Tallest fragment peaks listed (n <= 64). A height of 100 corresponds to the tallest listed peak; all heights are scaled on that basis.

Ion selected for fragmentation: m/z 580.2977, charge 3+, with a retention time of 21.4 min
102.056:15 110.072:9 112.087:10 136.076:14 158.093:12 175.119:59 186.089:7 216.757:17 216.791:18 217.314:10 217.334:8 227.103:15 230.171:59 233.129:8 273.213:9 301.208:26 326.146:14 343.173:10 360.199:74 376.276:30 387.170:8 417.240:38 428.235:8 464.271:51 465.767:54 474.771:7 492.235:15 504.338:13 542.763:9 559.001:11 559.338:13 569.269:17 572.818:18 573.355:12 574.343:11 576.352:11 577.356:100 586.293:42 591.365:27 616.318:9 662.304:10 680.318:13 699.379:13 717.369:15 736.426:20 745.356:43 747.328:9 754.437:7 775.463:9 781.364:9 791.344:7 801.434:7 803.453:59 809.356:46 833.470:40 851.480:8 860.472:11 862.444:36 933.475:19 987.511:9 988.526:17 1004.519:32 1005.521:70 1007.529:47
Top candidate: unidentified
Neutral mass: 1737.871 Da

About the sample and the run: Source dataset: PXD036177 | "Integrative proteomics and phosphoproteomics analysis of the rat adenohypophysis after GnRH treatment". This sample is of Rattus norvegicus origin. Sample conditions: material: adenohypophysis; multiplexed conditions: negative control and GnRH (gonadorelin) treated. Protease: trypsin. The measurements used Q Exactive HF as the mass spectrometer and HCD for fragmentation.